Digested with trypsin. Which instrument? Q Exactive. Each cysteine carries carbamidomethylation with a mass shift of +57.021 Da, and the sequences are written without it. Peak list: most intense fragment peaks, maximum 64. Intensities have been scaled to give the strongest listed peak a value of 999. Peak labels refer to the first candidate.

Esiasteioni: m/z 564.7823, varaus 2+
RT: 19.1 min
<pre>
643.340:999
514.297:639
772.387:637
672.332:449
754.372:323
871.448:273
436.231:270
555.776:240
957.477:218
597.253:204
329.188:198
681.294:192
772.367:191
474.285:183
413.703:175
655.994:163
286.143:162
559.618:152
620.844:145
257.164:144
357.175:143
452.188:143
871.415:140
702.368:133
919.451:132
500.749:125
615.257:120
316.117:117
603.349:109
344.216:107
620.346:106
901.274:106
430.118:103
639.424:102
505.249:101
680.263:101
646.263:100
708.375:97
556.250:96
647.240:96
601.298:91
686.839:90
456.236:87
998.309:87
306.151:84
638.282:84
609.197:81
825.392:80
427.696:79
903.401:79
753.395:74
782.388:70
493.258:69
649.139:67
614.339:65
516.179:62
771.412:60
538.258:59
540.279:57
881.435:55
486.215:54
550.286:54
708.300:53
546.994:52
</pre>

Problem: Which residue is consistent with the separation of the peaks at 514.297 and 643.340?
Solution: Gap 129.043: glutamate (E), residue mass 129.043.

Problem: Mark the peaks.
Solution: 514.297 y4, 643.340 y5 +E, 772.387 y6 +Q(+0.98), 871.448 y7 +V, 436.231 y7^2, 500.749 y8^2 +E, 357.175 b4, 486.215 b5 +Q(+0.98), 615.257 b6 +E, 754.372 y6-H2O, 597.253 b6-H2O, 555.776 precursor-H2O^2

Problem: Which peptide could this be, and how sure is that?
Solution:
1) AGEVQ(+0.98)EPELR (confidence 0.99)

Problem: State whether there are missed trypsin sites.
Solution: Zero missed sites.